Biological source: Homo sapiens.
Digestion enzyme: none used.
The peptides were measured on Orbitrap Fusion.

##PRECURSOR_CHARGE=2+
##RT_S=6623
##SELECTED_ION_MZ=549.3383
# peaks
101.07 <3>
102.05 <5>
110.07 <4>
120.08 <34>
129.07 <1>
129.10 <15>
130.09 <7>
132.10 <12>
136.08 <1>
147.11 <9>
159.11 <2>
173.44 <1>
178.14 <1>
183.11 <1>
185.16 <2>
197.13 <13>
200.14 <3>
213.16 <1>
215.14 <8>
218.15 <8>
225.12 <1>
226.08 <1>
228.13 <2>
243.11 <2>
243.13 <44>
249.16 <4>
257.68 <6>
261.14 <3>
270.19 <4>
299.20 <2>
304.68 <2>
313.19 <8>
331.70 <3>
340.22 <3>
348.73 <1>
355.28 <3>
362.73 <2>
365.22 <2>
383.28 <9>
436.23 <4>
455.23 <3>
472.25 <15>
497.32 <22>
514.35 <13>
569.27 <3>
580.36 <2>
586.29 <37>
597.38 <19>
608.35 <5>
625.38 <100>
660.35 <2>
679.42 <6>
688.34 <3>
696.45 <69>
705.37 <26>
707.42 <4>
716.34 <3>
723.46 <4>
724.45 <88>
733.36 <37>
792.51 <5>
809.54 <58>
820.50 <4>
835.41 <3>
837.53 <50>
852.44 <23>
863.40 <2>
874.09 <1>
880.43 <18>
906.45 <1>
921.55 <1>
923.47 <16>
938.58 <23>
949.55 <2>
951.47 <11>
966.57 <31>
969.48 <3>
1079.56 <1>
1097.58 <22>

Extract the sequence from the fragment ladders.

Precursor neutral mass is 1096.662 Da (m/z 549.3383, charge state 2+).

Stepping through the b ions from the N-terminus, beginning from a proton (1.007):
b2 270.19: +269.18 = a gap that fits L/I + R (order open)
b3 383.28: +113.09 = L/I
b4 497.32: +114.04 = N
b5 625.38: +128.06 = Q
b6 724.45: +99.07 = V
b7 837.53: +113.08 = L/I
b8 966.57: +129.04 = E
From the last b ion to the whole peptide (MH+, less water): 113.09 = L/I

Partial sequence: <269.18>LNQVLEL. Any L could be I.

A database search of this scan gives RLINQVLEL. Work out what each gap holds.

269.18 = RL (calculated 269.185)
The whole peptide comes to 1096.660 Da, against 1096.662 measured.

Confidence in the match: 0.99
Matched peaks:
* 132.10 = y1
* 261.14 = y2
* 270.19 = b2
* 383.28 = b3
* 497.32 = b4
* 249.16 = b4++
* 625.38 = b5
* 313.19 = b5++
* 724.45 = b6
* 362.73 = b6++
* 837.53 = b7
* 966.57 = b8
* 243.13 = y2-H2O
* 608.35 = b5-NH3
* 304.68 = b5-NH3++
* 707.42 = b6-NH3
* 820.50 = b7-NH3
* 949.55 = b8-NH3
* 355.28 = a3
* 597.38 = a5
* 696.45 = a6
* 809.54 = a7
* 938.58 = a8
* 185.16 = int. VL-CO
* 200.14 = int. IN-CO
* 213.16 = int. VL
* 228.13 = int. IN
* 243.11 = int. NQ
* 101.07 = immonium Q
* 102.05 = immonium E
Likely interfering peptide: RSLDNFFAK, charge 2, m/z 549.29; its peaks: y1 147.11, y2 218.15, y3 365.22, b4 472.25, b5 586.29, b6 733.36, b7 880.43, b8 951.47